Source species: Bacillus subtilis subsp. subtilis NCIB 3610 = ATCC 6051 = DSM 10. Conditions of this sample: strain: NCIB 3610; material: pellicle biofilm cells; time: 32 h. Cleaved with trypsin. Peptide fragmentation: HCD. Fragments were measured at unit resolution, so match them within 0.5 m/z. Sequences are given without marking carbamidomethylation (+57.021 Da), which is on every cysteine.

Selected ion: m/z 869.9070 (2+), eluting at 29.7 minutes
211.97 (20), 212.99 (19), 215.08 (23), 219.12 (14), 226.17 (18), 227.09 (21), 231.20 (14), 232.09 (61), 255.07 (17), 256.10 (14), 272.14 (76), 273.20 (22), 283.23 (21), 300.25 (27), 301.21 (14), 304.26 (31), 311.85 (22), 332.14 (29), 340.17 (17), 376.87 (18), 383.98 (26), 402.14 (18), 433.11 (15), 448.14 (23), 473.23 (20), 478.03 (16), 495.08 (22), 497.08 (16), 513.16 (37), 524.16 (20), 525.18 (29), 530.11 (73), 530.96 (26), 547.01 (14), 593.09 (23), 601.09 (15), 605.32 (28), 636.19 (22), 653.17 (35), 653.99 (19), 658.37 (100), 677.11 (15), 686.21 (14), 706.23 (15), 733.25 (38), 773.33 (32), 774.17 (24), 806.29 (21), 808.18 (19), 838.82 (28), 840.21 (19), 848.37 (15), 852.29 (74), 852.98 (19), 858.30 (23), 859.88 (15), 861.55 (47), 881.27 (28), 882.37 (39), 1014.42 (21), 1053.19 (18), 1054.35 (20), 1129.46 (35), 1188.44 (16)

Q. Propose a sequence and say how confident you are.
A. WITERGDVEEYEGR - 99%

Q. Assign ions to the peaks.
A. {"y2": 232.09, "a2": 272.14, "y4": 524.16, "b4": 530.11, "b4 M+1": 530.96, "y10^2": 605.32, "y5-NH3": 636.19, "y5": 653.17, "y5 M+1": 653.99, "b5": 686.21, "b7-H2O": 840.21, "b7": 858.30, "y7": 881.27}

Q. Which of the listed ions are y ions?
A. y2, y4, y5, y7 and y10.

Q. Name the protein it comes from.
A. Phosphomethylpyrimidine synthase (thiC, P45740), residues 85 to 98.

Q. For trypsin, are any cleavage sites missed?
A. 1: after R5.